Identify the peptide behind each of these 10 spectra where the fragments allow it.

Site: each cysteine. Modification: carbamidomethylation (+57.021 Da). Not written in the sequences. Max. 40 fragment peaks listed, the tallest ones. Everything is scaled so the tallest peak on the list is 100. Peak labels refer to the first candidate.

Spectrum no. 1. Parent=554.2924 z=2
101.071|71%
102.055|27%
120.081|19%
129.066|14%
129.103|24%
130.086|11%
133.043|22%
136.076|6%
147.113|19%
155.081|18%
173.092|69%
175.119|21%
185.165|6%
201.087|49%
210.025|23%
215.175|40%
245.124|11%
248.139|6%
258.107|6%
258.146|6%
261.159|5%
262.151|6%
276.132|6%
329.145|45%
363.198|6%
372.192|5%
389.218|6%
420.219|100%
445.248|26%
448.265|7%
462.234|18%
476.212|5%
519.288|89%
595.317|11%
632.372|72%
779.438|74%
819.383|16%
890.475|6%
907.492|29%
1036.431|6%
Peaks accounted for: no assignments
Ranked matches: no confident match

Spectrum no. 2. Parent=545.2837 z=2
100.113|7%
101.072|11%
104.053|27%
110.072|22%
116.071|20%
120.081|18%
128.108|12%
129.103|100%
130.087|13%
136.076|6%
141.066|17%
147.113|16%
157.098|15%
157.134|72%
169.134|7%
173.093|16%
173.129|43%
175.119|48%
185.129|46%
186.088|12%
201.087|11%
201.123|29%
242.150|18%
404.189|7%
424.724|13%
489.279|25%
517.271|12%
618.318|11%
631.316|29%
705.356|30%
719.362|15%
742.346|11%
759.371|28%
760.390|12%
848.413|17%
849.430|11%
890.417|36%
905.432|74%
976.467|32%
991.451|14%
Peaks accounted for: no assignments
Ranked matches: unassigned

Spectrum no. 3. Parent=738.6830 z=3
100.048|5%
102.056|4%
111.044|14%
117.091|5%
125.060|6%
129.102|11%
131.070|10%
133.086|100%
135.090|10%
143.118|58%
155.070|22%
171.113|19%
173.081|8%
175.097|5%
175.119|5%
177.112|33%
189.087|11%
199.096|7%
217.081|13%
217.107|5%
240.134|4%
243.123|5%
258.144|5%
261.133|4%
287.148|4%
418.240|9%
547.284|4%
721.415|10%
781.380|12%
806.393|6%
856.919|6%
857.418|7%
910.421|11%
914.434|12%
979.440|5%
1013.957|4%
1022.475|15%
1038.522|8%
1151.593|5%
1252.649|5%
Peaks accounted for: no assignments
Ranked matches: none found

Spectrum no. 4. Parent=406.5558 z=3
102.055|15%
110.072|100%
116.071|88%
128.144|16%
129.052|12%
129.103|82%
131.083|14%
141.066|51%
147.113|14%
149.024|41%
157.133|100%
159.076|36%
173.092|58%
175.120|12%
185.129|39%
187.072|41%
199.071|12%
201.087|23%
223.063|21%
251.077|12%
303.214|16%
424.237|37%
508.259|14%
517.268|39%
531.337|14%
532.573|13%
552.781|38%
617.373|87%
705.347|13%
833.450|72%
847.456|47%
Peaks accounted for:
147.113 → y1
303.214 → y2
617.373 → y5
847.456 → y7
424.237 → y7 2+
517.268 → y9 2+
552.781 → y10 2+
185.129 → b2
129.103 → y1-H2O
508.259 → y9-H2O 2+
157.133 → a2
102.055 → imm. E
Ranked matches:
1) LAGESE(me)SNLRK | likely, 75%
2) LAGE(me)SESNLRK | unlikely, 10%
Too few site-determining ions to place the modification firmly.

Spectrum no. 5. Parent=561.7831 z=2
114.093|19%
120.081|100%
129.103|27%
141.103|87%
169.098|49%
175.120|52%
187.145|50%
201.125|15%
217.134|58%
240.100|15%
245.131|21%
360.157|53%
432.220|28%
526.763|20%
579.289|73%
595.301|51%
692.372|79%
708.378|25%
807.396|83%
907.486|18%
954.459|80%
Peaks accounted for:
175.120 → y1
432.220 → y3
579.289 → y4
692.372 → y5
807.396 → y6
954.459 → y7
169.098 → b2
141.103 → a2
217.134 → int. PF-CO
245.131 → int. PF
360.157 → int. PFD
120.081 → imm. F
Ranked matches:
1) APFDLFE(me)NR | probable, 85%

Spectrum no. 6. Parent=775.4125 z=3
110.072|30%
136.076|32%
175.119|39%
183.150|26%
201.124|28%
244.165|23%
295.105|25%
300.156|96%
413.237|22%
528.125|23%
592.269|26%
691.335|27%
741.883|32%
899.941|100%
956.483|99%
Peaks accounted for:
175.119 → y1
741.883 → y13 2+
899.941 → y16 2+
956.483 → y17 2+
300.156 → b3
413.237 → b4
201.124 → int. LS
Ranked matches:
1) ADLLLSTQPGREEGSPLE(me)LER | unlikely, 10%
2) ADLLLSTQPGREEGSPLELE(me)R | unlikely, 10%
3) ADLLLSTQPGREE(me)GSPLELER | unlikely, 10%
4) ADLLLSTQPGRE(me)EGSPLELER | unlikely, 10%
Too few site-determining ions to place the modification firmly.

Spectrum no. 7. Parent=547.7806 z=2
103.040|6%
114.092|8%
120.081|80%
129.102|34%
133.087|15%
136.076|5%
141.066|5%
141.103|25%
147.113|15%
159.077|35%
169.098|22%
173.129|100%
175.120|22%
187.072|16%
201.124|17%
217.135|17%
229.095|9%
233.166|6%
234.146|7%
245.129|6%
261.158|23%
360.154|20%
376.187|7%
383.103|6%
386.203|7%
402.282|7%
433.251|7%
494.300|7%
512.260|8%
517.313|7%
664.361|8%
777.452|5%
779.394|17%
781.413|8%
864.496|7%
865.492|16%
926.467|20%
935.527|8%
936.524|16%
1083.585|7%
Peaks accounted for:
147.113 → y1
261.158 → y2
664.361 → y5
779.394 → y6
926.467 → y7
512.260 → y8 2+
169.098 → b2
129.102 → y1-H2O
386.203 → y3-H2O
141.103 → a2
360.154 → int. PFD
376.187 → int. FDL
120.081 → imm. F
Ranked matches:
1) APFDLFE(me)NK | probable, 90%

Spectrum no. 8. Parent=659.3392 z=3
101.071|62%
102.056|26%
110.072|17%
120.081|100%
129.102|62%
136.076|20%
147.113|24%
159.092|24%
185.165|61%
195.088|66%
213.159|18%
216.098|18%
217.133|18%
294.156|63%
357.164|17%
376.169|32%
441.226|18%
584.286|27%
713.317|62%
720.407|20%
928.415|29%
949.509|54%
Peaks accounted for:
147.113 → y1
720.407 → y6
949.509 → y9
195.088 → b2
294.156 → b3
441.226 → b4
584.286 → b5
713.317 → b6
357.164 → b6 2+
928.415 → b8
129.102 → y1-H2O
216.098 → int. SQ
376.169 → int. PMF
101.071 → imm. Q
102.056 → imm. E
110.072 → imm. H
120.081 → imm. F
Ranked matches:
1) GHVFE(me)ESQVAGTPMFVVK | likely, 80%
2) GHVFEE(me)SQVAGTPMFVVK | unlikely, 10%
Too few site-determining ions to place the modification firmly.

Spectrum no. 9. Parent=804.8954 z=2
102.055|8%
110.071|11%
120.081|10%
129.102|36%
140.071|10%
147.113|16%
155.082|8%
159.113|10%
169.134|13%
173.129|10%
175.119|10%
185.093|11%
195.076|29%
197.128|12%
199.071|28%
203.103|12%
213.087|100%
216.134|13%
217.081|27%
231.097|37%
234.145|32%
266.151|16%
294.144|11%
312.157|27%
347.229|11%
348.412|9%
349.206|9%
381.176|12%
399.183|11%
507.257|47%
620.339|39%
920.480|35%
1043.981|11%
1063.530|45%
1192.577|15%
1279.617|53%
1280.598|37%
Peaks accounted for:
147.113 → y1
234.145 → y2
347.229 → y3
507.257 → y4
620.339 → y5
920.480 → y8
1063.530 → y9
1192.577 → y10
1279.617 → y11
231.097 → b2
129.102 → y1-H2O
216.134 → y2-H2O
213.087 → b2-H2O
312.157 → b3-H2O
399.183 → b4-H2O
102.055 → a1
203.103 → a2
199.071 → int. SE-H2O
217.081 → int. SE
Ranked matches:
1) ETVSEE(me)SNVLCLSK | probable, 85%

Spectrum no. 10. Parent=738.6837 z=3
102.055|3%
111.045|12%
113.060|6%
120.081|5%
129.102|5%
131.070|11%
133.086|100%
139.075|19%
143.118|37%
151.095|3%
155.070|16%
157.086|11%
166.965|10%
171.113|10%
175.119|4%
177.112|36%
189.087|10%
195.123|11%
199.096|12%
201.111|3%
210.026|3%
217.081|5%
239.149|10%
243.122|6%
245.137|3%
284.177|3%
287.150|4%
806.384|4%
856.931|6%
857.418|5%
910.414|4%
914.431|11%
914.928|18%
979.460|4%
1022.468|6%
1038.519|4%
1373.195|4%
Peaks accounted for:
175.119 → y1
910.414 → y8
1038.519 → y9
806.384 → y14 2+
856.931 → y15 2+
914.431 → y16 2+
1022.468 → y18 2+
171.113 → b2
201.111 → y4-NH3 2+
143.118 → a2
102.055 → imm. E
120.081 → imm. F
914.928 → y16 2+ M+1
Ranked matches:
1) GLSEDTTEETLKE(me)SFDGSVR | unlikely, 25%
2) GLSEDTTEETLKESFD(me)GSVR | unlikely, 10%
Too few site-determining ions to place the modification firmly.

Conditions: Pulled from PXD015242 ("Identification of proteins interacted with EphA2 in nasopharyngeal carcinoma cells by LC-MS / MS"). Derived from Homo sapiens. Protease used: trypsin. Mass spectrometer: Q Exactive. Fragmentation method: HCD.